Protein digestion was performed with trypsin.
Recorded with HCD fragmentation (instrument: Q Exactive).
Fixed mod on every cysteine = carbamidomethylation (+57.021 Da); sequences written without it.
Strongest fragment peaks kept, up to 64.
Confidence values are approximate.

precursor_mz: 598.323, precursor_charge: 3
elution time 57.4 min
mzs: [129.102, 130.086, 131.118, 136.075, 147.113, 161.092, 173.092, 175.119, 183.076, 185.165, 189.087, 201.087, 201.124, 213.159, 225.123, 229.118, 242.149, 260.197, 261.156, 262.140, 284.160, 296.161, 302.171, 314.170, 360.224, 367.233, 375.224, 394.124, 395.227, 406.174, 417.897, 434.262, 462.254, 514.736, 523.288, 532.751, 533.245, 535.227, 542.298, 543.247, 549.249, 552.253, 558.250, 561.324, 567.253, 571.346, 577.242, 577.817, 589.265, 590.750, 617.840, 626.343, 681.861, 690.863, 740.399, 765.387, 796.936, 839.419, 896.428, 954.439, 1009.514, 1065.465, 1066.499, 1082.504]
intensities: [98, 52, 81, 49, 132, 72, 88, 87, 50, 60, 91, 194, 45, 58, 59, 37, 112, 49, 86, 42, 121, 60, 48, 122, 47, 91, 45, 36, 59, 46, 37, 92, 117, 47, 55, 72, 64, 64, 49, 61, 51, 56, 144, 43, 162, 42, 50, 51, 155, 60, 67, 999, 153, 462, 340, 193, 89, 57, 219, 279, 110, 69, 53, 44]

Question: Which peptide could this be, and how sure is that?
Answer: EALVEPASESPRPALAR
Reliability: 99%
Also possible: none

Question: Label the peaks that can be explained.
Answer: y1 +R = 175.119 | y8²⁺ = 434.262 | y10²⁺ +SE = 542.298 | y11²⁺ +A = 577.817 | y12²⁺ +P = 626.343 | y13²⁺ +E = 690.863 | y14²⁺ +V = 740.399 | y15²⁺ +L = 796.936 | b2 +EA = 201.087 | b3 +L = 314.170 | y13-H2O²⁺ = 681.861 | b2-H2O = 183.076 | b3-H2O = 296.161 | b4-H2O = 395.227 | a2 = 173.092 | internal-LV-CO = 185.165 | internal-VE-CO = 201.124 | internal-LV = 213.159 | internal-VE = 229.118

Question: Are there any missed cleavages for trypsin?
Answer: Missed cleavages: none.

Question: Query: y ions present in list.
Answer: y1, y8, y10, y11, y12, y13, y14 and y15.

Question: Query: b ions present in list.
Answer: b2 and b3.